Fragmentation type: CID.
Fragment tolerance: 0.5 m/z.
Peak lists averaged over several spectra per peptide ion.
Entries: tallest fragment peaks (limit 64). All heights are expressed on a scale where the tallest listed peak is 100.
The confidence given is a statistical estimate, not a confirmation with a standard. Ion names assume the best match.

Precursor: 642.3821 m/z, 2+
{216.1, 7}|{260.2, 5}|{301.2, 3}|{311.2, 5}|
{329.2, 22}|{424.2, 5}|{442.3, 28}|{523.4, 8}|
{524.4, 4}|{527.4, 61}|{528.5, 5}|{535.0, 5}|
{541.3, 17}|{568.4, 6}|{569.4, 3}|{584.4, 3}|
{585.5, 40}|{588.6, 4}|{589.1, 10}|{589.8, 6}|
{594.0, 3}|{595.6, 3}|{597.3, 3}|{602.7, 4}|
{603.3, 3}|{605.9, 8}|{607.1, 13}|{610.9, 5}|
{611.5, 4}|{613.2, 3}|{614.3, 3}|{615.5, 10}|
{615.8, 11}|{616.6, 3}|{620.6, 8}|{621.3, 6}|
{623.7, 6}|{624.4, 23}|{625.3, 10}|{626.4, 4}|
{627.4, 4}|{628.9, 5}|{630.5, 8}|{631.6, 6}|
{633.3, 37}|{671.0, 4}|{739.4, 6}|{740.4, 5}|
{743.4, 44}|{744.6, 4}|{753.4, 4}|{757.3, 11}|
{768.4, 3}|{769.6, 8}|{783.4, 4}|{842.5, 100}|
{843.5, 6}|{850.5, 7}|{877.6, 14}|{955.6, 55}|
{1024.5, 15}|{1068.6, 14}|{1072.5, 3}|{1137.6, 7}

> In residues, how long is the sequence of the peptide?
12 residues in total.

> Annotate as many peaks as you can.
- y2+ +IK, 260.2
- y5+ +PGI, 527.4
- y7+ +TD, 743.4
- y8+ +V, 842.5
- y9+ +I, 955.6
- y10+ +L, 1068.6
- y11++ +T, 585.5
- b2+ +NT, 216.1
- b3+ +L, 329.2
- b4+ +I, 442.3
- b5+ +V, 541.3
- b7+ +TD, 757.3
- b10+ +PGI, 1024.5
- b11+ +I, 1137.6
- b3-H2O+, 311.2
- b4-H2O+, 424.2
- b5-H2O+, 523.4
- b7-H2O+, 739.4
- a3+, 301.2
- b6-H2O+ or y6-H2O+, 624.4
- p-H2O++, 633.3
- y5+ iso1, 528.5
- y7+ iso1, 744.6
- y8+ iso1, 843.5

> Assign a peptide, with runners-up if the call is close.
NTLIVTDPGIIK
Chance of being right: 99%

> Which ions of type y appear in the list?
y2, y5, y7, y8, y9, y10 and y11.